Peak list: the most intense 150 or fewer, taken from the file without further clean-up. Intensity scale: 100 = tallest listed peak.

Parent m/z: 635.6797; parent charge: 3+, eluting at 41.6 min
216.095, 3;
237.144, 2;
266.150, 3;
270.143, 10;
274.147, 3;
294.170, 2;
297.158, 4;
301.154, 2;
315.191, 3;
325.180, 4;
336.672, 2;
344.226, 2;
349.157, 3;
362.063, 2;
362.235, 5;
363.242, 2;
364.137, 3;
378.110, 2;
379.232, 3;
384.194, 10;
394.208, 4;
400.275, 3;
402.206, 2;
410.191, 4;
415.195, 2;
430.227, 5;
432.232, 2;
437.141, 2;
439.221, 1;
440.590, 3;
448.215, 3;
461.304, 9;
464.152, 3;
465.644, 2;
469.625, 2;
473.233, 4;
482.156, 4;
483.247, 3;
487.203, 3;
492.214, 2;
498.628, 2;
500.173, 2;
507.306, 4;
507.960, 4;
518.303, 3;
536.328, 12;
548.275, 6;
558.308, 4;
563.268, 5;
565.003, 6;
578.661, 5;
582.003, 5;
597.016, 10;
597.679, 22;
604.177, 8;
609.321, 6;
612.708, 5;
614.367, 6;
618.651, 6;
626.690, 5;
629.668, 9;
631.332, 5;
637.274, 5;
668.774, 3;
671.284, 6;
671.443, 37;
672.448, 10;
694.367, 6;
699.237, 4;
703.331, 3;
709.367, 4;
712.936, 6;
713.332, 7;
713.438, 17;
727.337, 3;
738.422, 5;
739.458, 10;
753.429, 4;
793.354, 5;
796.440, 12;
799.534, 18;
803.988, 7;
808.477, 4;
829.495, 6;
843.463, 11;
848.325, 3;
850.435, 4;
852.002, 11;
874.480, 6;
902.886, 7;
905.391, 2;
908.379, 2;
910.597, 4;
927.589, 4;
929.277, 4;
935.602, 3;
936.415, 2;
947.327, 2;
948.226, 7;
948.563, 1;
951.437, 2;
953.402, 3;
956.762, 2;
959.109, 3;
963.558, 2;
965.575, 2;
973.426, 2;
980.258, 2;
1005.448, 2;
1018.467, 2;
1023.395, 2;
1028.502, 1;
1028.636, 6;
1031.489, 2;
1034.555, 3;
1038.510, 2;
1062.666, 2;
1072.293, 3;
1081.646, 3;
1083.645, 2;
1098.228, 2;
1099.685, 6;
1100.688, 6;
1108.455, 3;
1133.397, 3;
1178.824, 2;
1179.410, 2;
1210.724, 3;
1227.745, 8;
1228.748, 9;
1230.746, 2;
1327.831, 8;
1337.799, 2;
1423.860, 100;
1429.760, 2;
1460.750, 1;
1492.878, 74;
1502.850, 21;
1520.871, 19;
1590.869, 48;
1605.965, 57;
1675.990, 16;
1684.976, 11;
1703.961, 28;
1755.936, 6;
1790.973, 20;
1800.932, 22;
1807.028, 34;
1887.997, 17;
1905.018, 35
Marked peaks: 362.235 is y3, 461.304 is y4, 671.443 is y6, 799.534 is y7, 400.275 is y7^2, 927.589 is y8, 1028.636 is y9, 1099.685 is y10, 1227.745 is y11, 614.367 is y11^2, 1423.860 is y13, 1790.973 is y16, 482.156 is b4, 344.226 is y3-H2O, 1081.646 is y10-H2O, 1210.724 is y11-NH3, 1492.878 is y14-H2O, 1605.965 is y15-H2O, 803.988 is y15-NH3^2, 297.158 is b3-H3PO4, 378.110 is b3-NH3, 384.194 is b4-H3PO4, 464.152 is b4-H2O, 629.668 is prec-H2O^3, 363.242 is y3+i, 672.448 is y6+i, 1100.688 is y10+i, 1228.748 is y11+i
Peptide: NS(ph)LSPVQATQKPLVSKK (0.65); alternatively NSLS(ph)PVQATQKPLVSKK (0.30)
The site of the modification is ambiguous.
Protein: Ladinin-1 (LAD1, O00515)
Residues: 120-136
Neutral mass: 1904.017 Da

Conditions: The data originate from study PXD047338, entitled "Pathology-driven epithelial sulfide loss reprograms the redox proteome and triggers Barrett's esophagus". Material from Homo sapiens was analysed. Proteolysis: trypsin. Instrument for these spectra: timsTOF Pro 2.